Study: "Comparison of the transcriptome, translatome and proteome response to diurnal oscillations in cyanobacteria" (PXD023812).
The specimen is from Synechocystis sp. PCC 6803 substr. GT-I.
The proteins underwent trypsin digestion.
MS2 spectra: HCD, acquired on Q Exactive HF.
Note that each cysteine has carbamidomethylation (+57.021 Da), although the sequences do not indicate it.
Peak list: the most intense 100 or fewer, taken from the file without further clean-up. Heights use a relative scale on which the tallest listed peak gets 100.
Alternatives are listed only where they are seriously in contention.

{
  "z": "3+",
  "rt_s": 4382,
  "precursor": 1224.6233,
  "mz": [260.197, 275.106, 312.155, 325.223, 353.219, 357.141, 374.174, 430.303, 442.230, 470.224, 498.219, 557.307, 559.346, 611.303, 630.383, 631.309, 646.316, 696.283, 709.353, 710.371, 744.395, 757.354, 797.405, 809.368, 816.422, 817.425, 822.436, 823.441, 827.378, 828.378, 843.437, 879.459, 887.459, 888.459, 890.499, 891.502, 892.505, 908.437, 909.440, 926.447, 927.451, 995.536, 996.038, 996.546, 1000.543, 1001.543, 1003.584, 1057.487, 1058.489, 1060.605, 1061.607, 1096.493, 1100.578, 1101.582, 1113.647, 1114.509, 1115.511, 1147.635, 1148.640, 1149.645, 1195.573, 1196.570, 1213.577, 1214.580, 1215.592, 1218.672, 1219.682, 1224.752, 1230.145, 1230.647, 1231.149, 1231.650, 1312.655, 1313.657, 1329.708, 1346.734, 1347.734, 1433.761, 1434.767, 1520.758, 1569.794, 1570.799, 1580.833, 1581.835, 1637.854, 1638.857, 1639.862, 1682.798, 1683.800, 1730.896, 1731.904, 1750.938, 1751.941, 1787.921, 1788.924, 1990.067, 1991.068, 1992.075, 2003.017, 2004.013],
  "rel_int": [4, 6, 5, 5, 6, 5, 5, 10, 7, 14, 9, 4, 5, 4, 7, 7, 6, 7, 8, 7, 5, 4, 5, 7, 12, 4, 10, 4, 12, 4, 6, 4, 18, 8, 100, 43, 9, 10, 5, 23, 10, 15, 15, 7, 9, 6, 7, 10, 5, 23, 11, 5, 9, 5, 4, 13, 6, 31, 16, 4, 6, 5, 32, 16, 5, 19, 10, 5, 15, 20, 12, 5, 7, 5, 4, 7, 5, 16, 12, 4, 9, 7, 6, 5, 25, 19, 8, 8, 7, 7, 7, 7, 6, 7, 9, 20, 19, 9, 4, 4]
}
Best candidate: ESPVDADLVMGVPDSGIPAAIGFSQASGIPYAEGLIK 0.99
Molecular formula: C164H259N39O54S
Monoisotopic mass: 3670.8440 Da
Bonds covered: 20 of 36
Source protein: Amidophosphoribosyltransferase (purF, Q55621)
Residues: 303-339
Organism: Synechocystis sp.
Stretches of unproven order: E1-L8, P13-I17, P18-A20, P30-Y31, G34-L35, I36-K37
Annotation: y8 (890.499) | y8 isotope (891.502) | b12 (1213.577) | y11 (1147.635) | y16 (1637.854) | b9 (926.447) | y10 (1060.605) | y20 (1990.067) | y25²⁺ isotope (1230.647) | y20 isotope (1991.068) | y12 (1218.672) | y16 isotope (1638.857) | b12 isotope (1214.580) | y11 isotope (1148.640) | y14 (1433.761) | y20²⁺ (995.536) | y20²⁺ isotope (996.038) | y25²⁺ (1230.145) | internal PDSGI (470.224) | b11 (1114.509) | y14 isotope (1434.767) | y25²⁺ 2nd isotope (1231.149) | b8 (827.378) | y10 isotope (1061.607) | b10 (1057.487) | y4 (430.303) | b9-H2O (908.437) | y12 isotope (1219.682) | b9 isotope (927.451) | y8 2nd isotope (892.505) | internal PVDAD (498.219) | y20 2nd isotope (1992.075) | b17 (1682.798) | y16 2nd isotope (1639.862) | y9 (1003.584) | y20²⁺ 2nd isotope (996.546) | y6 (630.383) | y17 (1750.938) | y13 (1346.734) | b8-H2O (809.368) | b7-H2O (696.283) | internal PYAEGL (631.309) | b17 isotope (1683.800) | b12-H2O (1195.573) | y15 (1580.833) | b11 isotope (1115.511) | internal IPAA (353.219) | y17 isotope (1751.941) | y5 (559.346) | b12 2nd isotope (1215.592) | b12-H2O isotope (1196.570) | internal PDSG (357.141) | y25²⁺ 3rd isotope (1231.650) | b9-H2O isotope (909.440) | internal PVD (312.155) | b11-H2O (1096.493) | b10 isotope (1058.489) | y13 isotope (1347.734) | y15 isotope (1581.835) | y11 2nd isotope (1149.645) | internal PVDADL (611.303) | b8 isotope (828.378) | y2 (260.197) | y13-NH3 (1329.708) | internal PAAIGF (557.307)